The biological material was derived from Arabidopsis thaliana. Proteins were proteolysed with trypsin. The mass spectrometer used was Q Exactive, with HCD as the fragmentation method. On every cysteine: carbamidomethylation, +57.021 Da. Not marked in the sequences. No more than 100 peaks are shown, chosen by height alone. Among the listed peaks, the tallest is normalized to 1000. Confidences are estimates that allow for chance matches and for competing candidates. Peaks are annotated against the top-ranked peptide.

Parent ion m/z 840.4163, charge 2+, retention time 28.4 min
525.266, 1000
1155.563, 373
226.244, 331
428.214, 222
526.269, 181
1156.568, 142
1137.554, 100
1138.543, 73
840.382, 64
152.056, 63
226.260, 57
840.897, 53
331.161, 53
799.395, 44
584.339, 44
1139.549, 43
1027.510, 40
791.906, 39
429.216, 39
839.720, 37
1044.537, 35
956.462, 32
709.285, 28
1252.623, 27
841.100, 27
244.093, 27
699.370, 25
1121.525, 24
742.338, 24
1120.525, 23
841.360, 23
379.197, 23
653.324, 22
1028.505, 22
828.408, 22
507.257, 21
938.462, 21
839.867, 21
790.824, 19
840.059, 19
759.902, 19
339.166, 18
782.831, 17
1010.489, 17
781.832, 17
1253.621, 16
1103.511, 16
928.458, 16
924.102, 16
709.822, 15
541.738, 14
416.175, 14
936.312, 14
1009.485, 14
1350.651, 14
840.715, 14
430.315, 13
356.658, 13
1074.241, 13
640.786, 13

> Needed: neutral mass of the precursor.
1678.818 Da, found by subtracting 1.00728 from the m/z and multiplying the difference by 2.

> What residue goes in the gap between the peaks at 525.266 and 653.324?
For a gap of 128.058, the match is glutamine (Q), with residue mass 128.059.

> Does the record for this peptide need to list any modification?
Negative.

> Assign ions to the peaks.
525.266 y5, 1155.563 b10, 428.214 y4, 526.269 y5 iso1, 1156.568 b10 iso1, 1137.554 b10-H2O, 1138.543 b10-NH3, 331.161 y3, 584.339 b5, 1139.549 b10-NH3 iso1, 1027.510 b9, 429.216 y4 iso1, 956.462 b8, 1252.623 b11, 699.370 b6, 379.197 int PPPS, 653.324 y6, 1028.505 b9 iso1, 828.408 b7, 507.257 y5-H2O, 938.462 b8-H2O, 339.166 b3-H2O, 1010.489 b9-H2O iso1, 1253.621 b11 iso1, 1009.485 b9-H2O

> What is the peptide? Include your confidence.
1) EVQKVDEQAQPPPSQ	99%

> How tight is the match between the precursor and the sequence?
Since the calculated m/z is 840.4154, the error works out to +1.1 ppm.

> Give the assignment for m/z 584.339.
m/z 584.339 represents b5, namely the first 5 residues (EVQKV), charge 1+.

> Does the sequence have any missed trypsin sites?
Yes: after K4 (1 in all).